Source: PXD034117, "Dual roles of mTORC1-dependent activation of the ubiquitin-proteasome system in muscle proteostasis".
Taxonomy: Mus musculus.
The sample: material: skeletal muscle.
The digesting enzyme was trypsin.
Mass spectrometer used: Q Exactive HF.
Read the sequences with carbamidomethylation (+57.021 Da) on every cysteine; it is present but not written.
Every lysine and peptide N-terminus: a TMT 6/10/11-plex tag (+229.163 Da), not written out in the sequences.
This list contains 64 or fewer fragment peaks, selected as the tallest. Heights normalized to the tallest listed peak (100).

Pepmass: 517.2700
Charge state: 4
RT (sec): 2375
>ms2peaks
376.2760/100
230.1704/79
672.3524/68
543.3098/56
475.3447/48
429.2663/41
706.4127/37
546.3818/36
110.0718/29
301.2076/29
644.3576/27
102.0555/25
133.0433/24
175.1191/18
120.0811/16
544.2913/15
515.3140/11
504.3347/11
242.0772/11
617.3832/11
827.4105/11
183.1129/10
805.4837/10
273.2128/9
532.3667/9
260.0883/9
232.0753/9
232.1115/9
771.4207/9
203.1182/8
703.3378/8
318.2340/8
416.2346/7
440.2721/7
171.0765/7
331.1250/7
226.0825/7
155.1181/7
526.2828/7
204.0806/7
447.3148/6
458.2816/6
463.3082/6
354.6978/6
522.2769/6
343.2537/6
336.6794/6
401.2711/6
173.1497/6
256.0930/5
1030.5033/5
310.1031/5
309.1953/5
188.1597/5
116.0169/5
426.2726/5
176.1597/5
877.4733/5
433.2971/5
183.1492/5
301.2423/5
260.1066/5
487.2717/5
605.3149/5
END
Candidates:
- AQNEVGSDACVCAVK (very high, 99%)
Explained intensity: 69%
Source protein: Titin (Ttn, A2ASS6)
Organism: Mus musculus
Peak annotations: 102.06 (Imm-E) | 133.04 (Imm-C(cam)) | 204.08 (AC-CO internal) | 230.17 (cleaved tag) | 232.08 (AC internal) | 232.11 (CV-CO internal) | 242.08 (GSD-H2O internal) | 260.09 (GSD internal) | 260.11 (CV internal) | 273.21 (a1+) | 301.21 (b1+) | 331.13 (GSDA internal) | 376.28 (y1+) | 401.27 (a2+) | 429.27 (b2+) | 475.34 (y2+) | 515.31 (a3+) | 526.28 (b3-NH3+) | 543.31 (b3+) | 546.38 (y3+) | 644.36 (a4+) | 672.35 (b4+) | 706.41 (y4+) | 771.42 (b5+) | 805.48 (y5+) | 1030.50 (b8+)